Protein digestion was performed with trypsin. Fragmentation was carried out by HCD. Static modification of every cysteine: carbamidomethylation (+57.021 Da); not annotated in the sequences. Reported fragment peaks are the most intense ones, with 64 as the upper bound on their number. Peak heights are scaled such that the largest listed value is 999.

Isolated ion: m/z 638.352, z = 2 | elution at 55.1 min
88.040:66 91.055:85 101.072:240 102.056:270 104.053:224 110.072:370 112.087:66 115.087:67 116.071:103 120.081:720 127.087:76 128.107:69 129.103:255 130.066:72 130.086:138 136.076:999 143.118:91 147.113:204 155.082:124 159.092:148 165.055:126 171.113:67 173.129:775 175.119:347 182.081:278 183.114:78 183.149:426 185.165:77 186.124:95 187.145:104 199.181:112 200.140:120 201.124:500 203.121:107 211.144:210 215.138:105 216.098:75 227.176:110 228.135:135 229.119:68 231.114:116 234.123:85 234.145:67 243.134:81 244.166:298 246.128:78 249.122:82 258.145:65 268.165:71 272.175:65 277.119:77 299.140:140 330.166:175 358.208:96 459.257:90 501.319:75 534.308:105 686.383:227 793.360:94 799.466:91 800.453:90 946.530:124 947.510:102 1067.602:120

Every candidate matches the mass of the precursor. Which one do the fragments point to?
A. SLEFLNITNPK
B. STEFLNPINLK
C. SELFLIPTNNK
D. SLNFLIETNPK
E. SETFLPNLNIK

A; SLEFLNITNPK.

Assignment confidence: 0.99
Marked peaks: 102.06 [E immonium] | 120.08 [F immonium] | 129.10 [y1-18] | 130.09 [y1-17] | 147.11 [y1] | 173.13 [a2] | 183.11 [b2-18] | 201.12 [b2] | 244.17 [y2] | 330.17 [b3] | 358.21 [y3] | 459.26 [y4] | 686.38 [y6] | 799.47 [y7] | 946.53 [y8]